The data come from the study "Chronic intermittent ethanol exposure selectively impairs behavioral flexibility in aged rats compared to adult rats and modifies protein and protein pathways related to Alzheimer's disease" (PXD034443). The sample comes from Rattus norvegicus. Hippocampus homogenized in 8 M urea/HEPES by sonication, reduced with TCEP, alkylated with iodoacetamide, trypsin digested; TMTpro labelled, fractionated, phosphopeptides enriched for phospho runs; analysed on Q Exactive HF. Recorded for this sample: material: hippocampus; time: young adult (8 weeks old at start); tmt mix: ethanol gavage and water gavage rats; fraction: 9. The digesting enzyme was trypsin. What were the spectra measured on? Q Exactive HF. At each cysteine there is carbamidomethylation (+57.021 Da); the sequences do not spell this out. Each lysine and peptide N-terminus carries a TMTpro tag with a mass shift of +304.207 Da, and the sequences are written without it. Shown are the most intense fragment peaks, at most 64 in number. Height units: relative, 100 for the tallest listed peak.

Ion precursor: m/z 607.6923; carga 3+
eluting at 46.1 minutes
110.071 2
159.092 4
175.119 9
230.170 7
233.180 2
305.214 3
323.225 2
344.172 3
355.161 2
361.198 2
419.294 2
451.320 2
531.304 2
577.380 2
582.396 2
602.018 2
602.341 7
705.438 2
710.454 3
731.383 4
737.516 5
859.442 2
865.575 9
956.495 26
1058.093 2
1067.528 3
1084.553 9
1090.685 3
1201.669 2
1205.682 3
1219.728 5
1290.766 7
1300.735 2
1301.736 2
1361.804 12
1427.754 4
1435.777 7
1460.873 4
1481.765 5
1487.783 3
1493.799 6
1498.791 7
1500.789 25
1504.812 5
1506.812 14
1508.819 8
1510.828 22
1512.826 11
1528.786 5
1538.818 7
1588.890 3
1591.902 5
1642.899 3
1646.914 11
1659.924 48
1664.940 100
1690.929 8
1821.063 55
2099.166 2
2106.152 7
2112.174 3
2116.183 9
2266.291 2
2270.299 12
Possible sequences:
1. KQPQEAAVWR - near certain
PTMs: only the fixed ones; Molecular formula: C70[13C]14H135N19[15N]4O21; Intensity explained: 32%; Cleavages seen: 9 of 9; Organism: Rattus norvegicus; Residues whose order the peaks leave open: none
Interpreted peaks:
  175.119 y1+
  361.198 y2+
  531.304 y4+
  602.341 y5+
  731.383 y6+
  859.442 y7+
  956.495 y8+
  1084.553 y9+
  737.516 b1+
  865.575 b2+
  1090.685 b4+
  1219.728 b5+
  1290.766 b6+
  1361.804 b7+
  1460.873 b8+
  344.172 y2-NH3+
  1067.528 y9-NH3+
  602.018 prec-NH3+++
  1821.063 prec+
  355.161 internal PQE
  159.092 imm(W)
  305.214 whole tag